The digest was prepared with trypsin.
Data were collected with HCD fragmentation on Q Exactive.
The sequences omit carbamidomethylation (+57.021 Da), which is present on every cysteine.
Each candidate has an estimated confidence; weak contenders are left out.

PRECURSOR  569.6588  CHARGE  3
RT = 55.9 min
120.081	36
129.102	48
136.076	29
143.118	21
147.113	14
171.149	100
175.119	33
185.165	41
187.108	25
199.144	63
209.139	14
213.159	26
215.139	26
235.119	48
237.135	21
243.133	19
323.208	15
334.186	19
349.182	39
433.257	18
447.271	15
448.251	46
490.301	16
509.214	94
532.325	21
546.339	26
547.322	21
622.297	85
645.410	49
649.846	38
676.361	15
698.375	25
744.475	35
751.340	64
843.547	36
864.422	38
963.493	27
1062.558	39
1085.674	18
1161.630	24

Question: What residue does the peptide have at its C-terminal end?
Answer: It is arginine (R).

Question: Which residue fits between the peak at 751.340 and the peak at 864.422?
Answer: Taking the difference yields 113.082, in agreement with leucine or isoleucine (L/I), residue mass 113.084.

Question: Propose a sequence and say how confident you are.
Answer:
  VVLPHVVVLELCSSR (99%)

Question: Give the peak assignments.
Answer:
y1 175.12
y3 349.18
y4 509.21
y5 622.30
y6 751.34
y7 864.42
y8 963.49
y9 1062.56
y10 1161.63
y11^2 649.85
y12^2 698.38
b2 199.14
b5 546.34
b6 645.41
b6^2 323.21
b7 744.48
b8 843.55
b10 1085.67
a2 171.15
int. VL-CO 185.17
int. HV-CO 209.14
int. VL 213.16
int. LE-CO 215.14
int. PH 235.12
int. HV 237.14
int. LE 243.13
int. PHV 334.19
int. PHVV 433.26
int. VLPH 447.27
int. PHVVV 532.33

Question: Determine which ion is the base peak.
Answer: That's a2 at m/z 171.149, in other words the first 2 residues (VV), charge 1+, minus CO.

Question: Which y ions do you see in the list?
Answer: y1, y3, y4, y5, y6, y7, y8, y9, y10, y11 and y12.

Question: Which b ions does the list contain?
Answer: b2, b5, b6, b7, b8 and b10.

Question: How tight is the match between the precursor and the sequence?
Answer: Theoretical m/z = 569.6589, thus error = -0.2 ppm.